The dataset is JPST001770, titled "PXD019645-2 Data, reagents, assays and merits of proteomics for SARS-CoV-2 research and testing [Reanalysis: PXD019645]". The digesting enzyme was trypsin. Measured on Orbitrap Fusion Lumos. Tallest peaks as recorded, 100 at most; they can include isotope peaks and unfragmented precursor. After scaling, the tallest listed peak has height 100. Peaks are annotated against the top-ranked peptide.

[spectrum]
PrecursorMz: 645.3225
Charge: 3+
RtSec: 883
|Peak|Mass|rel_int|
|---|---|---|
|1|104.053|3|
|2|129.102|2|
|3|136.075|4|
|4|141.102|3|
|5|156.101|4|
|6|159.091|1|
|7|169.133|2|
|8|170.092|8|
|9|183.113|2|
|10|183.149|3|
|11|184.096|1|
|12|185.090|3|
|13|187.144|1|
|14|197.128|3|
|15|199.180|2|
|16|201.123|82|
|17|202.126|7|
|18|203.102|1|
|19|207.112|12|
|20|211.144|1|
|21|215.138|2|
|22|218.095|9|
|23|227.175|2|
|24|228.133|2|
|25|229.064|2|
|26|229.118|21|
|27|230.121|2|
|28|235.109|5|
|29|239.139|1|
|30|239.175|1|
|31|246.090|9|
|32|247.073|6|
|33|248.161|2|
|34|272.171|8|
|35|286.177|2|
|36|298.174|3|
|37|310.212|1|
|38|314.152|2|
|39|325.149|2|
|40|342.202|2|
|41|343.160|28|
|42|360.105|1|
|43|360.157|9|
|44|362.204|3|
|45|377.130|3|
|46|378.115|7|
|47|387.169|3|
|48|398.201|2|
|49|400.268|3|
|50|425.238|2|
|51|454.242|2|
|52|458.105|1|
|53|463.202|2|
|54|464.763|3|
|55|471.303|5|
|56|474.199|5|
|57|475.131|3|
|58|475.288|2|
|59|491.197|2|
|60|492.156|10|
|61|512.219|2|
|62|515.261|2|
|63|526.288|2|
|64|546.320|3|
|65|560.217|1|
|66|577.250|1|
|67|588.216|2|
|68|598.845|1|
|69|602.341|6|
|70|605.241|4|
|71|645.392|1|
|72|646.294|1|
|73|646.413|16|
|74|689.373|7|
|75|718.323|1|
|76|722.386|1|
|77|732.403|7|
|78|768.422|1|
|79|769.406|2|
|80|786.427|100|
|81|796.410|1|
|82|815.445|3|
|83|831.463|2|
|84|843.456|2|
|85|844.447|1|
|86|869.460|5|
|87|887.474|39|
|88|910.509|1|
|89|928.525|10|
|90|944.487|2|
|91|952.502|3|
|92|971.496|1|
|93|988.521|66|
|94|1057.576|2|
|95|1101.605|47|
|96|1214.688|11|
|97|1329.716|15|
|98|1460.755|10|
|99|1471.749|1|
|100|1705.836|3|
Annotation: y2 +PR at 272.17, y3 +K at 400.27, y4 +A at 471.30, y5 +M at 602.34, y6 +S at 689.37, y7 +P at 786.43, y8 +T at 887.47, y9 +T at 988.52, y10 +L at 1101.61, y11 +I at 1214.69, y12 +D at 1329.72, y13 +M at 1460.76, y15 +NM at 1705.84, b2 +DI at 229.12, b3 +N at 343.16, b4 +M at 474.20, b5 +M at 605.24, y7-H2O at 768.42, y7-NH3 at 769.41, y8-H2O at 869.46, y9-NH3 at 971.50, y11-H2O^2+ at 598.85, b3-H2O at 325.15, b5-NH3 at 588.22, a2 at 201.12, int(PS) at 185.09, int(LT-CO) at 187.14, int(LT-H2O) at 197.13, int(IL-CO) at 199.18, int(TT) at 203.10, int(LT) at 215.14, int(NM-CO) at 218.10, int(IL) at 227.18, int(IN) at 228.13, int(NM) at 246.09, int(MD) at 247.07, int(DIL) at 342.20, int(MDI) at 360.16, int(NMM) at 377.13, int(MMD) at 378.12, int(PSMA) at 387.17, int(MMDI) at 491.20, int(NMMD) at 492.16, int(PSMAK) at 515.26, imm. M at 104.05, a2 isotope at 202.13, b2 isotope at 230.12
Best hit: DINMMDILTTPSMAKPR
Conf.: 0.99
Explained intensity: 79%
Backbone bonds with an ion: 14 of 16
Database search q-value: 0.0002
Observed mass: 1932.946 Da